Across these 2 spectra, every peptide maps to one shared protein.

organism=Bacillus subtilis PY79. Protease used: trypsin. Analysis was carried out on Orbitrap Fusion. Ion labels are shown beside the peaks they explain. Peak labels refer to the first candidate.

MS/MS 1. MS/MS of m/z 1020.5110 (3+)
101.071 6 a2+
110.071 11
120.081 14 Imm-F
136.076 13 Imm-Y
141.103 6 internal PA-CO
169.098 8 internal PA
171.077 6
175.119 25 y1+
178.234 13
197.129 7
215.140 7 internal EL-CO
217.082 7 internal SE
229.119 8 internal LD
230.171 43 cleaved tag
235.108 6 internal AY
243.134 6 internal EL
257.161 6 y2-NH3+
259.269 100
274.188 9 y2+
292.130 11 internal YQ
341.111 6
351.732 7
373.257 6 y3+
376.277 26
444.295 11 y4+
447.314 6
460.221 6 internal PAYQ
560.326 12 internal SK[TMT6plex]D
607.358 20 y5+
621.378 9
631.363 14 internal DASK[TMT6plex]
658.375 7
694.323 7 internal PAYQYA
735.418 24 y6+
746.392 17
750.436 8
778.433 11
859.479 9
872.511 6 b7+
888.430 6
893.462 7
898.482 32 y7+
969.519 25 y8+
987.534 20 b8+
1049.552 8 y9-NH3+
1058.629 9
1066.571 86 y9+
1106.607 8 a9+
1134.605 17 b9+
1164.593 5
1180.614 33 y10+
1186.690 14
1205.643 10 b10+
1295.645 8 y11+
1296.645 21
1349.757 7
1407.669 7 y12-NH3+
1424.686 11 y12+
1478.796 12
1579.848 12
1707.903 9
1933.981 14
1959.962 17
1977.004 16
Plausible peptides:
#1 GALDASK[TMT6plex]DFATSELEDNPAYQYAVVR (very high)

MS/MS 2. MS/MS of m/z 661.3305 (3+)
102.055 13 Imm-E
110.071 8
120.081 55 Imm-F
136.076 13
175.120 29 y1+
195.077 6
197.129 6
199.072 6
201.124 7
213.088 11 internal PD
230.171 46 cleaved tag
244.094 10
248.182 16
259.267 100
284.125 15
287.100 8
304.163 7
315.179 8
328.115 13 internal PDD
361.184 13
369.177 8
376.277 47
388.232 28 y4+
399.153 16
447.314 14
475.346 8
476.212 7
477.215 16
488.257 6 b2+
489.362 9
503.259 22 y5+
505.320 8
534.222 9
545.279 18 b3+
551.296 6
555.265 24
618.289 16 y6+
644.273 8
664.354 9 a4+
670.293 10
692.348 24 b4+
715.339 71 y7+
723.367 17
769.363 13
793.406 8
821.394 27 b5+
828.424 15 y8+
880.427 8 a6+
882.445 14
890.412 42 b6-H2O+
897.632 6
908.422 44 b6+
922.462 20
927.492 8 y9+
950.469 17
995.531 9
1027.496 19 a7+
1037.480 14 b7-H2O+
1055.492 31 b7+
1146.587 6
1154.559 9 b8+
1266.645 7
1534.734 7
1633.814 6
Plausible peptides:
#1 [TMT6plex]-EEGFESFVIPDDVGGR (very high)

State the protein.
Glucose-6-phosphate isomerase (pgi, P80860).

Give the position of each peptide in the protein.
EEGFESFVIPDDVGGR (192-207), GALDASKDFATSELEDNPAYQYAVVR (232-257).

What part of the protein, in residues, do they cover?
They account for 42 of the protein's 450 residues (9%).